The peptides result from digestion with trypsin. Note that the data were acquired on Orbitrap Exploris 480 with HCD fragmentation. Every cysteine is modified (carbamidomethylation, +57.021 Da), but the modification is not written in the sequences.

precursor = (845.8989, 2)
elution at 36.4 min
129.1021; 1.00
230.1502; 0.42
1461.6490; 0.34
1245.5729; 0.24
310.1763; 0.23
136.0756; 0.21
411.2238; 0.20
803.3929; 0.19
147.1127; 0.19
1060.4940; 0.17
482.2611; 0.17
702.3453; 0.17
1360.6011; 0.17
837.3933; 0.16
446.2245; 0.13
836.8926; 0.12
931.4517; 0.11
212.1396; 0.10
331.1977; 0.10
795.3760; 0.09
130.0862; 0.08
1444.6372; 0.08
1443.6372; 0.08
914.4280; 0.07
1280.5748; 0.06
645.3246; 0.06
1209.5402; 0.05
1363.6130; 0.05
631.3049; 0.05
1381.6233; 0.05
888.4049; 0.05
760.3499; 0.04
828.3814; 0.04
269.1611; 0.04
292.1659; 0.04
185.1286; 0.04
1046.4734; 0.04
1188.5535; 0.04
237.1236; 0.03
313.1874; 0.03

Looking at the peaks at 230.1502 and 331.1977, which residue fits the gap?
The gap amounts to 101.0475; the matching residue is threonine (T) at residue mass 101.0477.

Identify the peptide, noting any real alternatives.
TKTDGQEQTGYATYK
Est. probability: 99%

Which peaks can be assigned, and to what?
129.1021 (y1-H2O) | 230.1502 (b2) | 1461.6490 (y13) | 1245.5729 (y11) | 310.1763 (y2) | 136.0756 (imm Y) | 411.2238 (y3) | 803.3929 (y7) | 147.1127 (y1) | 1060.4940 (y9) | 482.2611 (y4) | 702.3453 (y6) | 1360.6011 (y12) | 837.3933 (prec-NH3²⁺) | 446.2245 (b4) | 836.8926 (prec-H2O²⁺) | 931.4517 (y8) | 212.1396 (b2-H2O) | 331.1977 (b3) | 795.3760 (y14²⁺) | 130.0862 (y1-NH3) | 1444.6372 (y13-H2O 13C) | 1443.6372 (y13-H2O) | 914.4280 (y8-NH3) | 1280.5748 (b12) | 645.3246 (y5) | 1209.5402 (b11) | 1363.6130 (b13-H2O) | 631.3049 (b6) | 1381.6233 (b13) | 888.4049 (b8) | 760.3499 (b7) | 292.1659 (y2-H2O) | 1046.4734 (b10) | 1188.5535 (y10) | 313.1874 (b3-H2O)

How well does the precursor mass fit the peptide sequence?
Theory gives m/z 845.8996; the error is then -0.8 ppm.

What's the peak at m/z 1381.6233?
m/z 1381.6233: b13, the first 13 residues (TKTDGQEQTGYAT), charge 1+.

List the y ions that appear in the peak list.
y1, y2, y3, y4, y5, y6, y7, y8, y9, y10, y11, y12, y13 and y14.